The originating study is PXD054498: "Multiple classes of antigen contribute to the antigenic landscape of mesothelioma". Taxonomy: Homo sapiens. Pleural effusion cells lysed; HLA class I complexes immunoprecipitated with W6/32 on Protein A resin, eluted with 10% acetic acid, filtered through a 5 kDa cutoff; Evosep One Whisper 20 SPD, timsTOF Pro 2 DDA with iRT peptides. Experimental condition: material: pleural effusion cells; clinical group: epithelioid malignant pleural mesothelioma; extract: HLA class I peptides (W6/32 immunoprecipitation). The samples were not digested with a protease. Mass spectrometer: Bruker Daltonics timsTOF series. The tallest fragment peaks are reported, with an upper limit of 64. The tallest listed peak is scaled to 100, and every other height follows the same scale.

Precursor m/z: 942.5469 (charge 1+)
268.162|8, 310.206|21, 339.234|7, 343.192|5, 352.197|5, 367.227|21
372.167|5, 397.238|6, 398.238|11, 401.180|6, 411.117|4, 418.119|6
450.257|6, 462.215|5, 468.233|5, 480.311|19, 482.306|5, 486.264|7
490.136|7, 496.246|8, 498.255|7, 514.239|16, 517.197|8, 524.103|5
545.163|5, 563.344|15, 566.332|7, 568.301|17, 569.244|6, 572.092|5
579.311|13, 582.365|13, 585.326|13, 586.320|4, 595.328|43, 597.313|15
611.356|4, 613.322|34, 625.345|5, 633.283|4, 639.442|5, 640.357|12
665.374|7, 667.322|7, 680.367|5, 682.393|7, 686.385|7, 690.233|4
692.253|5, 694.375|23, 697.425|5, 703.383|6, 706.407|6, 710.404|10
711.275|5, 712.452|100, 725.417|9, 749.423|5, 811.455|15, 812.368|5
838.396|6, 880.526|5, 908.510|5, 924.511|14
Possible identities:
#1 TEPGLVLTL, probability 95%
Molecular formula: C43H75N9O14; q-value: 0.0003; Protein match: Regulator of chromosome condensation (RCC1, P18754); Location: 32-40; Neutral mass: 941.540 Da
Ions assigned:
268.162|8 <internal-PGL>, 310.206|21 <unknown>, 339.234|7 <unknown>, 343.192|5 <unknown>, 352.197|5 <unknown>, 367.227|21 <internal-PGLV>
372.167|5 <unknown>, 397.238|6 <unknown>, 398.238|11 <unknown>, 401.180|6 <unknown>, 411.117|4 <unknown>, 418.119|6 <unknown>
450.257|6 <unknown>, 462.215|5 <unknown>, 468.233|5 <unknown>, 480.311|19 <internal-PGLVL>, 482.306|5 <unknown>, 486.264|7 <unknown>
490.136|7 <unknown>, 496.246|8 <unknown>, 498.255|7 <b5>, 514.239|16 <unknown>, 517.197|8 <unknown>, 524.103|5 <unknown>
545.163|5 <unknown>, 563.344|15 <unknown>, 566.332|7 <unknown>, 568.301|17 <unknown>, 569.244|6 <unknown>, 572.092|5 <unknown>
579.311|13 <b6-H2O>, 582.365|13 <unknown>, 585.326|13 <unknown>, 586.320|4 <unknown>, 595.328|43 <unknown>, 597.313|15 <b6>
611.356|4 <unknown>, 613.322|34 <unknown>, 625.345|5 <unknown>, 633.283|4 <unknown>, 639.442|5 <unknown>, 640.357|12 <unknown>
665.374|7 <unknown>, 667.322|7 <unknown>, 680.367|5 <unknown>, 682.393|7 <unknown>, 686.385|7 <unknown>, 690.233|4 <unknown>
692.253|5 <unknown>, 694.375|23 <unknown>, 697.425|5 <unknown>, 703.383|6 <unknown>, 706.407|6 <unknown>, 710.404|10 <b7>
711.275|5 <unknown>, 712.452|100 <y7>, 725.417|9 <unknown>, 749.423|5 <unknown>, 811.455|15 <b8>, 812.368|5 <unknown>
838.396|6 <unknown>, 880.526|5 <unknown>, 908.510|5 <unknown>, 924.511|14 <precursor-H2O>